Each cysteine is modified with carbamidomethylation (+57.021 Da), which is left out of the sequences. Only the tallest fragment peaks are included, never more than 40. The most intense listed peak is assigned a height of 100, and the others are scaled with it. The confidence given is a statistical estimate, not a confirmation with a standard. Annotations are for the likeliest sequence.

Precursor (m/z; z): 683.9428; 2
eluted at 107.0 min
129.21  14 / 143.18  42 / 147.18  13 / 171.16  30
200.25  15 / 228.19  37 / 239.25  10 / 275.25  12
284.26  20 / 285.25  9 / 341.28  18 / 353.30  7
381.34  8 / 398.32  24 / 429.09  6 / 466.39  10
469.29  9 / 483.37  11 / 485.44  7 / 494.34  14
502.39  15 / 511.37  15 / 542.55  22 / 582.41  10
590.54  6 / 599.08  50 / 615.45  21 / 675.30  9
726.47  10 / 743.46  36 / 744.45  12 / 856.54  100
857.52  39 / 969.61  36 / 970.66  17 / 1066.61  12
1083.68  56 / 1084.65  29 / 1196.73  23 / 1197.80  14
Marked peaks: {"147.18": "y1 +K", "275.25": "y2 +K", "502.39": "y4 +NL", "615.45": "y5 +L", "743.46": "y6 +Q", "856.54": "y7 +L", "429.09": "y7++", "969.61": "y8 +I", "1083.68": "y9 +N", "542.55": "y9++", "1196.73": "y10 +L", "599.08": "y10++", "171.16": "b2 +GI", "284.26": "b3 +L", "398.32": "b4 +N", "511.37": "b5 +I", "129.21": "y1-H2O", "726.47": "y6-NH3", "1066.61": "y9-NH3", "590.54": "y10-NH3++", "381.34": "b4-NH3", "494.34": "b5-NH3", "143.18": "a2", "483.37": "a5", "675.30": "parent-H2O++", "744.45": "y6 isotope", "857.52": "y7 isotope", "970.66": "y8 isotope", "1084.65": "y9 isotope", "1197.80": "y10 isotope"}
Possible identities:
  GILNILQLNLKK (99%)
Modifications: none
Molecular formula: C63H115N17O16
Calculated mass: 1365.8708 Da
Mass error: +0.2 ppm
Explained intensity: 84%
Cleavages seen: 9 of 11

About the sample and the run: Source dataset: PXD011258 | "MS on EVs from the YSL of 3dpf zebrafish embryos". Source organism: Danio rerio. Sample details: material: extracellular vesicles. Digest: trypsin. The measurements used LTQ Orbitrap as the mass spectrometer and HCD for fragmentation. Low-resolution MS/MS; allow 0.5 m/z on fragment masses.